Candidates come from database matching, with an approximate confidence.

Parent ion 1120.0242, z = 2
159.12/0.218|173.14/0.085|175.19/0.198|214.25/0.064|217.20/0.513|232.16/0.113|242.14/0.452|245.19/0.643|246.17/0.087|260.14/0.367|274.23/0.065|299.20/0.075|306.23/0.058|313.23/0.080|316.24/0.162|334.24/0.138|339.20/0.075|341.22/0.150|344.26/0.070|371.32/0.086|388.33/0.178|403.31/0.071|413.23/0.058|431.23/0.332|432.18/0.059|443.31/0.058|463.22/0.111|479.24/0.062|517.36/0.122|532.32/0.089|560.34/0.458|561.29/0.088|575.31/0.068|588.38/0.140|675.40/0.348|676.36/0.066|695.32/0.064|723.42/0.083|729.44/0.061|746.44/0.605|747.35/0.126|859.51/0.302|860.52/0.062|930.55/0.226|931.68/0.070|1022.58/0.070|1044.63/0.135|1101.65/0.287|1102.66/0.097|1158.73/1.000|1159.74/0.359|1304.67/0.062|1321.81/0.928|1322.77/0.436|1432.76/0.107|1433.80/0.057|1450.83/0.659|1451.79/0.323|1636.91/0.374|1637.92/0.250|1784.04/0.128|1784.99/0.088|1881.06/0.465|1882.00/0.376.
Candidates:
1) DGSVPFWEYGGNAIASAENVR [99%]
Error: -0.1 ppm
Intensity explained: 74%
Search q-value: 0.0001
Protein match: Protein ERGIC-53 (550798, A0A7M7LRS3)
Residues: 46-66
Protein's organism: Apis mellifera
Precursor neutral mass: 2238.034 Da
Residues the ladder does not order: D1-G2
Matched peaks:
- 1158.73: y12+
- 1321.81: y13+
- 1450.83: y14+
- 746.44: y7+
- 1881.06: y17+
- 242.14: b3-H2O+
- 1322.77: y13+ isotope
- 1882.00: y17+ isotope
- 1636.91: y15+
- 260.14: b3+
- 1159.74: y12+ isotope
- 675.40: y6+
- 1451.79: y14+ isotope
- 859.51: y8+
- 1101.65: y11+
- 1637.92: y15+ isotope
- 930.55: y9+
- 159.12: imm. W
- 175.19: y1+
- 388.33: y3+
- 341.22: b4-H2O+
- 588.38: y5+
- 1044.63: y10+
- 1784.04: y16+
- 747.35: y7+ isotope
- 517.36: y4+
- 232.16: a3+
- 1432.76: y14-H2O+
- 1102.66: y11+ isotope
- 1784.99: y16+ isotope
- 371.32: y3-NH3+
- 173.14: b2+
- 931.68: y9+ isotope
- 575.31: a6+
- 676.36: y6+ isotope
- 274.23: y2+
- 1304.67: y13-NH3+
- 860.52: y8+ isotope
- 729.44: y7-NH3+

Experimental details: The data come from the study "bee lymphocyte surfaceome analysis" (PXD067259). This sample is of Apis mellifera origin. Conditions of this sample: material: hemocytes; extract: cell-surface tryptic shaving peptides. The protein sample was treated with trypsin for digestion. The fragmentation method was HCD, and the measurements were made on Orbitrap Exploris 240. Low-resolution MS/MS; allow 0.5 m/z on fragment masses.